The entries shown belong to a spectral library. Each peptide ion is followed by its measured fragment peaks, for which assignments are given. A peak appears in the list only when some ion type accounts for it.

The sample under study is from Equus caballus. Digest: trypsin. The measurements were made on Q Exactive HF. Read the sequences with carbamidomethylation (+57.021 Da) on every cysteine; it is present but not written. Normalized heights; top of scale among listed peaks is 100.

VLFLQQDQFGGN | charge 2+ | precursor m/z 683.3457
133.061 ... 100% y1; 173.056 ... 41% y2-NH3; 177.103 ... 4% int FG-CO; 185.165 ... 37% a2
190.083 ... 25% y2; 205.097 ... 14% int FG; 213.160 ... 45% b2; 230.078 ... 6% y3-NH3
233.165 ... 22% int LF-CO; 242.151 ... 16% int LQ; 244.093 ... 15% int QD; 247.104 ... 24% y3
257.125 ... 6% int QQ; 261.161 ... 27% int LF; 262.119 ... 5% int FGG; 276.135 ... 6% int QF
360.229 ... 29% b3; 372.151 ... 7% int QQD; 376.160 ... 4% y4-H2O; 377.150 ... 4% y4-NH3
389.220 ... 16% int FLQ; 394.173 ... 9% y4; 445.321 ... 5% a4; 473.310 ... 4% b4
485.235 ... 6% int LQQD; 601.373 ... 5% b5; 729.430 ... 4% b6
How sure: near certain

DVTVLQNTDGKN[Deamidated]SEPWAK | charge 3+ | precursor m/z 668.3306
130.087 ... 15% y1-NH3; 147.113 ... 27% y1; 187.108 ... 100% a2; 201.124 ... 24% y2-NH3
215.103 ... 21% b2; 218.151 ... 14% y2; 298.140 ... 32% b3-H2O; 314.099 ... 8% int N[Deamidated]SE-H2O
316.152 ... 12% b3; 332.110 ... 16% int N[Deamidated]SE; 355.178 ... 7% int PWA; 397.211 ... 9% b4-H2O
501.284 ... 27% y4; 717.357 ... 12% y6; 832.385 ... 14% y7; 1017.502 ... 4% y9
1132.527 ... 11% y10
How sure: near certain

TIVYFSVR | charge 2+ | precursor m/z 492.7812
136.076 ... 23% immonium Y; 158.093 ... 8% y1-NH3; 159.114 ... 6% int SV-CO; 175.120 ... 28% y1
187.108 ... 5% int SV; 187.145 ... 100% a2; 197.129 ... 6% b2-H2O; 215.140 ... 30% b2
235.145 ... 9% int VY-CO; 257.162 ... 7% y2-NH3; 263.140 ... 6% int VY; 344.194 ... 2% y3-NH3
361.221 ... 6% y3; 508.289 ... 14% y4; 671.354 ... 24% y5; 770.422 ... 49% y6
How sure: near certain